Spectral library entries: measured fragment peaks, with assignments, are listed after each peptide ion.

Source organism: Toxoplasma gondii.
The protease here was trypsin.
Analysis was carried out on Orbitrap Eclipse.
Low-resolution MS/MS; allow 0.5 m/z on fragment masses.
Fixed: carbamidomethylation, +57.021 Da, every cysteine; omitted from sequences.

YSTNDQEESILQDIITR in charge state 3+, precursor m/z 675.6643
120.04, int 267
136.05, int 147
175.15, int 297 y_1
199.16, int 186
211.13, int 107
233.14, int 125 b_2-H2O
242.15, int 117
244.18, int 128
258.13, int 113
276.25, int 189 y_2
329.23, int 211
364.39, int 166
373.29, int 170 y_6 2+
389.27, int 158 y_3
429.59, int 128
442.17, int 129
484.39, int 111 b_8 2+ or y_4-H2O
490.45, int 293
502.48, int 417 y_4
503.67, int 149 y_4 isotope
511.35, int 116
537.36, int 134
539.36, int 268
562.40, int 116
568.44, int 163
575.42, int 152 b_10-H2O 2+
587.37, int 109
612.46, int 109
617.45, int 567 y_5
618.40, int 209 y_5 isotope
619.52, int 168
621.72, int 183
622.58, int 194
631.31, int 120
632.25, int 197
638.26, int 123
646.57, int 209
647.38, int 117
648.45, int 393
654.42, int 107
655.44, int 114
657.39, int 151
658.40, int 313 y_11 2+
666.67, int 292
667.38, int 214
670.23, int 127
714.58, int 199
728.48, int 211 y_6-NH3
745.52, int 1000 y_6
746.56, int 333 y_6 isotope
747.49, int 130
809.47, int 108
833.00, int 130
850.24, int 155
858.56, int 595 y_7
859.57, int 383 y_7 isotope
882.58, int 155
906.50, int 122
979.75, int 201
980.74, int 113
1036.50, int 219 b_9-H2O
1037.59, int 130 b_9-H2O isotope
1054.47, int 132 b_9
1058.70, int 139 y_9
Estimated probability: 0.99

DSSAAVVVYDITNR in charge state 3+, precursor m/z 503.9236
120.06, int 271
128.12, int 196
129.18, int 146
130.13, int 136
133.08, int 224
136.11, int 275 immonium Y
147.11, int 167
155.04, int 102
159.12, int 121
167.12, int 112
175.18, int 246 y_1
177.09, int 108
195.11, int 226
197.16, int 135
201.12, int 126
212.13, int 223
213.12, int 138
229.15, int 128
230.15, int 458
235.19, int 123
255.15, int 124
266.17, int 297
272.17, int 298 b_3-H2O or y_2-NH3
283.25, int 252
294.20, int 132
311.25, int 208
322.19, int 124
349.40, int 107
357.31, int 130
365.27, int 115 b_8 2+
390.25, int 149 y_3
393.21, int 114
432.23, int 105 b_5
440.32, int 107
468.33, int 181
469.32, int 437
470.26, int 119
486.35, int 217 y_4-NH3
487.33, int 139
488.49, int 124
495.55, int 174
496.39, int 106
531.31, int 142 b_6
567.40, int 126
580.32, int 120
581.38, int 152
598.36, int 764
599.41, int 258
618.37, int 254 y_5
619.36, int 118 y_5 isotope
621.42, int 156
626.83, int 112
680.49, int 242
697.47, int 1000
698.46, int 429
708.46, int 426
709.47, int 162
741.55, int 101
781.50, int 301 y_6
782.47, int 102 y_6 isotope
796.51, int 181
797.52, int 98
853.56, int 113
880.52, int 126 y_7
Estimated probability: 0.99

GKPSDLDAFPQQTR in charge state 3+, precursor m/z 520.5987
101.08, int 64
110.09, int 104
120.09, int 497 immonium F
129.11, int 225
130.08, int 60
143.13, int 87
147.09, int 48
157.14, int 45 y_1-H2O
159.10, int 48
171.11, int 45
175.13, int 71 y_1
186.14, int 78 b_2
187.20, int 87
209.09, int 45
226.07, int 48
299.26, int 91
300.15, int 64
306.71, int 79
315.30, int 423 y_5 2+
316.04, int 50
352.18, int 80
388.78, int 67 y_6 2+
404.30, int 101 y_3
413.24, int 60
457.90, int 221
458.73, int 48
463.59, int 53
482.32, int 51
485.35, int 64 b_5
488.01, int 122
496.76, int 56
498.51, int 48
510.47, int 296
511.41, int 53
515.22, int 58
528.35, int 144
532.40, int 167 y_4
533.60, int 75
543.23, int 104
551.96, int 78
555.65, int 52
574.46, int 171
581.35, int 44 b_6-NH3
599.34, int 66
600.27, int 46
602.62, int 68
606.00, int 71
612.35, int 44 y_5-NH3
613.25, int 50
629.36, int 1000 y_5
630.60, int 452
631.58, int 198
663.07, int 131
663.98, int 48
687.26, int 56
695.22, int 219
696.16, int 70
713.40, int 72 b_7
766.45, int 64 b_8-H2O
767.58, int 45
776.46, int 62 y_6
784.44, int 194 b_8
785.51, int 68 b_8 isotope
931.56, int 52 b_9
Estimated probability: 0.99

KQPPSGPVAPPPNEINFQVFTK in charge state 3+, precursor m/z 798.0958
120.10, int 44 immonium F
129.09, int 88 b_2 2+
239.08, int 41
240.16, int 46 b_2-NH3
248.18, int 56 y_2
395.28, int 80 y_3
396.30, int 43
431.91, int 62 b_9 2+
438.32, int 36
443.27, int 62
444.31, int 48
471.46, int 46
480.52, int 68 b_10 2+
494.31, int 37 y_4
507.43, int 52
509.38, int 62
529.45, int 44
535.33, int 108
536.32, int 41
552.35, int 35
578.36, int 49 b_6-NH3
595.51, int 101 b_6
606.40, int 224
607.42, int 73
622.49, int 37 y_5
669.15, int 117 y_11 2+
708.52, int 50 y_12-H2O 2+
717.70, int 536 y_12 2+
718.66, int 199
734.48, int 52
757.24, int 71
758.07, int 48
766.21, int 1000 y_13 2+
767.16, int 281
769.57, int 51 y_6
791.51, int 91 b_8
792.60, int 45 b_8 isotope
834.69, int 47
844.62, int 70 b_9-H2O
845.56, int 129 b_9-NH3
846.60, int 44 b_9-NH3 isotope
853.89, int 68
855.05, int 54
862.60, int 533 b_9
863.62, int 286 b_9 isotope
864.66, int 57
883.57, int 91 y_7
884.62, int 65 y_7 isotope
905.71, int 35
927.67, int 45
942.67, int 36 b_10-NH3
959.58, int 37 b_10
996.65, int 69 y_8
1069.00, int 72
1069.75, int 52
1239.74, int 44 y_10
1336.84, int 204 y_11
1337.85, int 123 y_11 isotope
1338.82, int 54
1433.86, int 140 y_12
1434.91, int 125 y_12 isotope
1435.85, int 64
1530.94, int 55 y_13
1531.93, int 47 y_13 isotope
Estimated probability: 0.99